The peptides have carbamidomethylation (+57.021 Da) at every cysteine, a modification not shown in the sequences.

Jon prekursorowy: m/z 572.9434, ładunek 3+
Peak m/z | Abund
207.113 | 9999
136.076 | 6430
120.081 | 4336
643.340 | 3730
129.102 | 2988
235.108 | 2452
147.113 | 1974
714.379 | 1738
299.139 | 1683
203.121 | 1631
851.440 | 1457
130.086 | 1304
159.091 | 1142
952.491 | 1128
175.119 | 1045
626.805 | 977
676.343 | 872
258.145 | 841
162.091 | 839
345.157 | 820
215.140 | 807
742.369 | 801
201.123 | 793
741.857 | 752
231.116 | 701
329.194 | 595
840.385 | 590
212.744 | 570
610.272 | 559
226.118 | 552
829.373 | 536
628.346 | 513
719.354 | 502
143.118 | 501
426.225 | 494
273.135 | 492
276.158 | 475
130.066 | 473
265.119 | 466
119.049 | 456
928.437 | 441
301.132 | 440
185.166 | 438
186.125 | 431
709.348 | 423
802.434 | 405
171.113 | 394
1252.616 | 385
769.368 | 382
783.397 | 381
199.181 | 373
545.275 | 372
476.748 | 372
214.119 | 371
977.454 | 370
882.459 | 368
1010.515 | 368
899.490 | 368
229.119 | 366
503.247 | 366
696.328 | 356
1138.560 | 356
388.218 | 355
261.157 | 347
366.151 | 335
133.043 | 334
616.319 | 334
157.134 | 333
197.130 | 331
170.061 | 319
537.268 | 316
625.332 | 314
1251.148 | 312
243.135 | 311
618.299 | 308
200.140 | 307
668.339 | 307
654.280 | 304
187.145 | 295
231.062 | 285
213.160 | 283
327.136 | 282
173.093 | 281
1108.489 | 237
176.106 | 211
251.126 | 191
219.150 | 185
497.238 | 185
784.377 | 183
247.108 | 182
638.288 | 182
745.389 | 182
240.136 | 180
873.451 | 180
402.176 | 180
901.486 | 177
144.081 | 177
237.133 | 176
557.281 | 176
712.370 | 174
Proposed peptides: {"SFMVNWTHAPGNVEK": "near certain, 99%"}
PTMs: none; Intensity explained: 59%; Bond coverage: 10 of 14; Order not shown by the fragments: S1-F2, P10-V13
Ion assignments:
120.081  Imm-F
129.102  y1-H2O+
130.066  y2-NH3++
130.086  y1-NH3+
147.113  y1+
159.091  Imm-W
186.125  internal VN-CO
201.123  internal VE-CO
203.121  internal MV-CO
207.113  a2+
214.119  internal VN
226.118  internal APG
229.119  internal VE
231.116  internal MV
235.108  b2+
258.145  y2-H2O+
273.135  internal NW-CO
276.158  y2+
301.132  internal NW
366.151  b3+
402.176  internal NWT
426.225  y8++
476.748  y9++
497.238  internal PGNVE
618.299  y11-NH3++
625.332  y6-H2O+
626.805  y11++
643.340  y6+
676.343  y12++
714.379  y7+
741.857  y13++
851.440  y8+
952.491  y9+
1138.560  y10+
1252.616  y11+

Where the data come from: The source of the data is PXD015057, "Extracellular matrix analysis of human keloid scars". Sampled organism(s): Homo sapiens. The sample: material: dermis (de-epithelialized skin); extract: 0.5 M sodium chloride (loosely bound ECM fraction). Protease for the digest: trypsin. The data come from Q Exactive.